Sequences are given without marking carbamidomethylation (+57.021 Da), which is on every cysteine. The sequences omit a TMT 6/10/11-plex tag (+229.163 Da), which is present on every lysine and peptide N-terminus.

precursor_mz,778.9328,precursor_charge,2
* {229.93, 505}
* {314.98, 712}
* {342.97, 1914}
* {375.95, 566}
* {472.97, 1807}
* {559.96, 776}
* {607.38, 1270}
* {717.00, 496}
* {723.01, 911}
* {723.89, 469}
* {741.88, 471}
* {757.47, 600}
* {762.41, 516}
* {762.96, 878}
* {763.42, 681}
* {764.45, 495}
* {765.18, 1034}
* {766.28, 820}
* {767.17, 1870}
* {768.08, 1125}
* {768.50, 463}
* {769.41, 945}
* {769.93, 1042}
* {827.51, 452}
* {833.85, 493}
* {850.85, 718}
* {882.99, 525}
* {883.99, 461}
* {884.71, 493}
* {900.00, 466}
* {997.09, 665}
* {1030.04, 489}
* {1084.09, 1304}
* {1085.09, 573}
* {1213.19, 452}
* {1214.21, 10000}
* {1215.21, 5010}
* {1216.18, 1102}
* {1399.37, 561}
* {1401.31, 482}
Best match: IPSFCYSPK (secure)
Modified residues: only the fixed ones
Formula: C67[13C]8H115N13[15N]2O18S
Theoretical neutral mass: 1555.8474 Da
Precursor error: +2.3 ppm
Intensity explained: 60%
Cleavages seen: 7 of 8
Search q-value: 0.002
Taxon: Homo sapiens
Order not fixed by the main ion series: P2-S3
Identified fragments: 314.98: a1+; 342.97: b1+; 375.95: y1+; 472.97: y2+; 559.96: y3+; 607.38: y8++; 723.01: y4+; 723.89: y4+ iso1; 882.99: y5+; 997.09: b6+; 1030.04: y6+; 1084.09: b7+; 1085.09: b7+ iso1; 1214.21: y8+; 1215.21: y8+ iso1

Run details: Origin (species): Homo sapiens. Lens capsule and aqueous humor from cataract surgery patients with exfoliation syndrome or exfoliation glaucoma were compared with cataract controls using TMT proteomics. The aim was to define the composition of exfoliation material and find biomarkers. Experimental condition: material: lens capsule; fraction: 35% acetonitrile elution step. The sample was digested using trypsin. Mass spectrometer: Orbitrap Fusion. Fragmentation method: CID. MS2 resolution: low (0.5 m/z tolerance).